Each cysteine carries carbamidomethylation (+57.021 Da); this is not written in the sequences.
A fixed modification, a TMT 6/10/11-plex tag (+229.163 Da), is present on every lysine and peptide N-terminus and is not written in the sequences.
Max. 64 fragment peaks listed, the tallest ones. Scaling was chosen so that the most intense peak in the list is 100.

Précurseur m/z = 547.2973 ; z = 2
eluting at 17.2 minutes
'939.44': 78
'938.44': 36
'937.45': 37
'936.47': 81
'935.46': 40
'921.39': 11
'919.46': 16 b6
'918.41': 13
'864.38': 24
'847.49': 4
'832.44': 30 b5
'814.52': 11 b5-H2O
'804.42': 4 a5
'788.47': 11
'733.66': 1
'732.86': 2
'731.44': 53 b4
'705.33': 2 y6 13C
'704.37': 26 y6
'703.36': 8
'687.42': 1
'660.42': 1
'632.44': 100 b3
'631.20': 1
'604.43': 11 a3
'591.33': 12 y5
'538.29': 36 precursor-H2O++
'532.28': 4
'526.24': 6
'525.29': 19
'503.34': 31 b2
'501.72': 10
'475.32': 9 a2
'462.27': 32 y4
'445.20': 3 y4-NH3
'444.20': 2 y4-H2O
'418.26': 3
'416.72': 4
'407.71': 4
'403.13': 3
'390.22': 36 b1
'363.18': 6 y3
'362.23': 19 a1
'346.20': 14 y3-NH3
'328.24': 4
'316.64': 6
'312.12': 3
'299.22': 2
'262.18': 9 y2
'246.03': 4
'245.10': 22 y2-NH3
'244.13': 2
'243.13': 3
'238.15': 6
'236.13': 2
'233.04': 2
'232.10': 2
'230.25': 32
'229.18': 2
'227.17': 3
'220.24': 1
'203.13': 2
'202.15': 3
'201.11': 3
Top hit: CIEVTSR
Chance of being right: 99%
Modified residues: only the fixed ones
Precursor mass error: +0.0 ppm
Bonds covered: 6 of 6
Protein match: EP1 (Lypd8l, Q6YI28)
Position in protein: 153-159
Precursor neutral mass: 1092.580 Da

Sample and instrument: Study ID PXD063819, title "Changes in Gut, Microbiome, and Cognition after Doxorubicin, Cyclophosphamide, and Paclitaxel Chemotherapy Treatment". The specimen is from Mus musculus. Digestion of the proteins employed trypsin. Spectra were acquired on Orbitrap Eclipse. The fragment scans are low resolution (about ±0.5 m/z).